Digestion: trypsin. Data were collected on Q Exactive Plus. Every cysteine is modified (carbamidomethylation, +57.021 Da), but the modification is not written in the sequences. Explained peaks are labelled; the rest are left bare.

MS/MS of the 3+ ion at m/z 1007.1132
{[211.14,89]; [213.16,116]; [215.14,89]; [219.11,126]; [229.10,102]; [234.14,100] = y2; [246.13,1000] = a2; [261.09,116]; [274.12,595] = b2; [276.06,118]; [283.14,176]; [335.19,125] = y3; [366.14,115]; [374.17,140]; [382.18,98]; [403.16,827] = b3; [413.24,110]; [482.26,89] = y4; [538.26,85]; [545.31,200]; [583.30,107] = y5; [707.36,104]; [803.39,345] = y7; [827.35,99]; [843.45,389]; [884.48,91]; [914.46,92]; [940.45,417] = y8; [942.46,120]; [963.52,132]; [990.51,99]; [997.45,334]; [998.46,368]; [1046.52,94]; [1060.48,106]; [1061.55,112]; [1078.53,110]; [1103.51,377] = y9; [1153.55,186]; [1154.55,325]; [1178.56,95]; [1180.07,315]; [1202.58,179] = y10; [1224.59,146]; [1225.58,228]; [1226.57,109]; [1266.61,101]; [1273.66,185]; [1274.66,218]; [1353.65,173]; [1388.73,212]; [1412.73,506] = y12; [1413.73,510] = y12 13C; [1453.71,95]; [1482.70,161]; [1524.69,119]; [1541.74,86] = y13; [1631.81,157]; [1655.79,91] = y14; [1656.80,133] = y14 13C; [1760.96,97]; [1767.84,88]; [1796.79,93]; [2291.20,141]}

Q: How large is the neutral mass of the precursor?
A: 3018.318 Da, which is the difference m/z − 1.00728 multiplied by 3.

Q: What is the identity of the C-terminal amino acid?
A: Lysine (K).

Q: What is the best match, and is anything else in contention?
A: CLEIDCWDGSQNEPIVYHGYTFTSK
P(correct): 99%

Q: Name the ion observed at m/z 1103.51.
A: The peak at m/z 1103.51 is y9: the last 9 residues (YHGYTFTSK), charge 1+.

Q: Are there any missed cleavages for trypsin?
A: The peptide contains none.

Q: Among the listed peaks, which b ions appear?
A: b2 and b3.

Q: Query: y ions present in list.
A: y2, y3, y4, y5, y7, y8, y9, y10, y12, y13 and y14.